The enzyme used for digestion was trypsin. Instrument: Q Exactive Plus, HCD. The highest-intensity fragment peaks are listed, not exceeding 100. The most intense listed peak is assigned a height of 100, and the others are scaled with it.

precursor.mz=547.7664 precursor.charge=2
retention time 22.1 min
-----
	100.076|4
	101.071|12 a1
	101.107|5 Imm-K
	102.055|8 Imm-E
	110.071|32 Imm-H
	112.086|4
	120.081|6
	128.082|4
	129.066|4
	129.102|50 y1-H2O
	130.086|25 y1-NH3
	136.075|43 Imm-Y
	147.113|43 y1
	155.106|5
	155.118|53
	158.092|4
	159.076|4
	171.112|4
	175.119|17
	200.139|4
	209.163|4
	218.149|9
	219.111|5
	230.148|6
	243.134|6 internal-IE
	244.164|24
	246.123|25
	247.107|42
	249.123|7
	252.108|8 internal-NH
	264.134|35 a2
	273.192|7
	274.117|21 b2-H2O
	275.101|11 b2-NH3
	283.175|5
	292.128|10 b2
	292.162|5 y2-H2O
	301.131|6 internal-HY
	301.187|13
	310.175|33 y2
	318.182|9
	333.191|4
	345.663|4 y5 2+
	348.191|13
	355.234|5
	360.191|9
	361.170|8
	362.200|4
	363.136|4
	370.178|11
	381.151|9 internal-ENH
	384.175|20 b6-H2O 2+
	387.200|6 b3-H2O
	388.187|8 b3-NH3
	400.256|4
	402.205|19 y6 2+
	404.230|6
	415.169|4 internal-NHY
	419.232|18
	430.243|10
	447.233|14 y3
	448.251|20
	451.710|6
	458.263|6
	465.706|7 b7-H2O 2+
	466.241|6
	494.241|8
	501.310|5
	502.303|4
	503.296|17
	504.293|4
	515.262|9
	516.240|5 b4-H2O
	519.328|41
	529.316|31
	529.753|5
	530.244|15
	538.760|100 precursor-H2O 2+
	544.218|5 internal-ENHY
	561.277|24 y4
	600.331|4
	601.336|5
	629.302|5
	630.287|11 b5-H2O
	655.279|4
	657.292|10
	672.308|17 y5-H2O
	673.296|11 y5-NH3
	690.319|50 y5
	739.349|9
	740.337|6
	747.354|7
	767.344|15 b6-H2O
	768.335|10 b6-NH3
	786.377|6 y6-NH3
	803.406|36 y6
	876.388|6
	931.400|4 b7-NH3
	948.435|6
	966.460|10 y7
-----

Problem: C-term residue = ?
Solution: K (lysine).

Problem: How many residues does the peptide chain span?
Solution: The peptide has 8 residues.

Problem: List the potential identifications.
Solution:
1. QYIENHYK (prob. 99%)

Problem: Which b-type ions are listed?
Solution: b2.

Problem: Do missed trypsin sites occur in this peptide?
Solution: None were missed.